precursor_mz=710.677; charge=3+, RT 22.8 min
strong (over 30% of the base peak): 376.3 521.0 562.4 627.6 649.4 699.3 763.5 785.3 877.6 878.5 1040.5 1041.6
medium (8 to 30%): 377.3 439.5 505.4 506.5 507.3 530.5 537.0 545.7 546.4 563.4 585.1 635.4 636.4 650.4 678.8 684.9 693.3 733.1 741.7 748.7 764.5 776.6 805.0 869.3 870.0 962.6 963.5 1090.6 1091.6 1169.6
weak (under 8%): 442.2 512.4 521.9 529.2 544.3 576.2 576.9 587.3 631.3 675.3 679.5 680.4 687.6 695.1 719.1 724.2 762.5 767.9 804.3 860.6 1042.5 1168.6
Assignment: [TMT6plex]-NYQQNYQN[Ammonia-loss]SESGEK[TMT6plex], probability 0.70
Annotation:
| m/z | ion |
|---|---|
| 376.3 | y1 |
| 505.4 | y2 |
| 562.4 | y3 |
| 649.4 | y4 |
| 962.6 | y7 |
| 1090.6 | y8 |
| 545.7 | y8²⁺ |
| 627.6 | y9²⁺ |
| 748.7 | y11²⁺ |
| 507.3 | b2 |
| 635.4 | b3 |
| 763.5 | b4 |
| 877.6 | b5 |
| 439.5 | b5²⁺ |
| 1040.5 | b6 |
| 521.0 | b6²⁺ |
| 1168.6 | b7 |
| 585.1 | b7²⁺ |
| 741.7 | b10²⁺ |
| 785.3 | b11²⁺ |
| 544.3 | y3-H2O |
| 631.3 | y4-H2O |
| 860.6 | b5-NH3 |
| 377.3 | y1 M+1 |
| 563.4 | y3 M+1 |
| 650.4 | y4 M+1 |
| 764.5 | b4 M+1 |

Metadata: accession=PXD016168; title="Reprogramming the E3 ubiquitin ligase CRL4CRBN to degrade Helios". Organism: Homo sapiens. Digestion enzyme: trypsin. Instrument = Orbitrap Fusion Lumos; fragmentation = CID. Fragment masses are of low resolution, good to about 0.5 m/z.